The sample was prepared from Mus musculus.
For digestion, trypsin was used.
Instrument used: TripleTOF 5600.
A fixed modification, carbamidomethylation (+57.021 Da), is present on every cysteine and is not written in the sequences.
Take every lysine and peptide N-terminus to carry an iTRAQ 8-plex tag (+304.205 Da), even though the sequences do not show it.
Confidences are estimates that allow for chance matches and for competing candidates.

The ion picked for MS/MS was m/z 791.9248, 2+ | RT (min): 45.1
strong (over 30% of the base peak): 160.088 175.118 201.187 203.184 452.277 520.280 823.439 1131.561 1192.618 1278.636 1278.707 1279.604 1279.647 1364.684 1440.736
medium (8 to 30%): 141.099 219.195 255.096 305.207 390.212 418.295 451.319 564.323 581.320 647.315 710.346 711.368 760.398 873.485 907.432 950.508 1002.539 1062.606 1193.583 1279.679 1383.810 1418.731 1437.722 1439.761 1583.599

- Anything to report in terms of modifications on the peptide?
  No modification to report.

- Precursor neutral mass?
  Neutral mass = 2 × (m/z − 1.00728) = 1581.835 Da.

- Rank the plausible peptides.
  FEEILQEAGSR, good, 90%

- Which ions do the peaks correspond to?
  y1: 175.118
y4: 390.212
b1: 452.277
b2: 581.320
y6: 647.315
y7: 760.398
b4: 823.439
y8: 873.485
y9: 1002.539
y10: 1131.561

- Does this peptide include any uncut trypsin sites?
  Zero.

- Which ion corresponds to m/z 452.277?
  The peak at m/z 452.277 is b1: the first residue (F), charge 1+.